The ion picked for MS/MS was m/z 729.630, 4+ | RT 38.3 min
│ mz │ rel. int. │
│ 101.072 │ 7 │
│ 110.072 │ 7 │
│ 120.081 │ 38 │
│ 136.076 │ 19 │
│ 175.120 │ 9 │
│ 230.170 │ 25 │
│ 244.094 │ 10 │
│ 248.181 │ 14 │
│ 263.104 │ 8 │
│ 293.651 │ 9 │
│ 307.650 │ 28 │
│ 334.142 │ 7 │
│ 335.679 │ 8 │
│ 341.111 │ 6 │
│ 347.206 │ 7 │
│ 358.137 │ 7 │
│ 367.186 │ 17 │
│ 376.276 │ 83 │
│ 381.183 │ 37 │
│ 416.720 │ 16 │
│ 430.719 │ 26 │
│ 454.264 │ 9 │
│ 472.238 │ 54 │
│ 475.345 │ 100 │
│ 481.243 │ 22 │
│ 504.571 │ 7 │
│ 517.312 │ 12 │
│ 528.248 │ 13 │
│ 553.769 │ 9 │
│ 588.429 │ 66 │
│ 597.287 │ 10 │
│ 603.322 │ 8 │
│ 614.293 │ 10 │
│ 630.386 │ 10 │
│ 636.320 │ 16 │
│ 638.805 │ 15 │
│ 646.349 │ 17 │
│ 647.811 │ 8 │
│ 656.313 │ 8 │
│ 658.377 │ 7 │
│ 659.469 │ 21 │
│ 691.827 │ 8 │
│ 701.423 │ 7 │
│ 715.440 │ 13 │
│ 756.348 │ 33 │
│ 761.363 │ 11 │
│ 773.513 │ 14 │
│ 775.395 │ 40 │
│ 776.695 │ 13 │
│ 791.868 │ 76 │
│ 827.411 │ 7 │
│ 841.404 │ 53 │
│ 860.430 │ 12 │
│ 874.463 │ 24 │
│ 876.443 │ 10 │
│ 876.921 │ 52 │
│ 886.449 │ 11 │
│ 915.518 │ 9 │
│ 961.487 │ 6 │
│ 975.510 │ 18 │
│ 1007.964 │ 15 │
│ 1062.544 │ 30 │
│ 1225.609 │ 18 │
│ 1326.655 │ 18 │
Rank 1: (+229.16)-YQDHLHQC(+57.02)AEAVAFDQNALVK(+229.16) [99%]
Modifications: a TMT 6/10/11-plex tag on the N-terminus, carbamidomethylation on C8 and a TMT 6/10/11-plex tag on K21 | Chemical formula: C123[13C]8H201N33[15N]2O38S | Monoisotopic mass: 2914.4802 Da | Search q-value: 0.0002 | Protein match: BLOC-1-related complex subunit 5 (Borcs5, F7EXS9) | Neutral mass: 2914.491 Da | Residues whose order the peaks leave open: Y1-D3, H4-C8, F14-D15
Peaks accounted for:
475.345  y2
376.276  y1
791.868  b11++
588.429  y3
841.404  b12++
876.921  b13++
120.081  imm(F)
756.348  b10++
230.170  whole tag
659.469  y4
136.076  imm(Y)
636.320  b3
1007.964  b15++
773.513  y5
776.695  b18+++
528.248  b11+++
244.094  QD internal
691.827  b9++
656.313  b8++
263.104  FD internal
658.377  y10-H2O++
101.072  imm(Q)
504.571  b10+++
358.137  DQN internal
110.072  imm(H)
334.142  AFD internal

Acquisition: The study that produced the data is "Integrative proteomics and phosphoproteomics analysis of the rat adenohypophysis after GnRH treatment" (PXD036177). Organism: Rattus norvegicus. Sample details: material: adenohypophysis; multiplexed conditions: negative control and GnRH (gonadorelin) treated. Digested with trypsin. Fragment spectra were generated by HCD and measured on Q Exactive HF.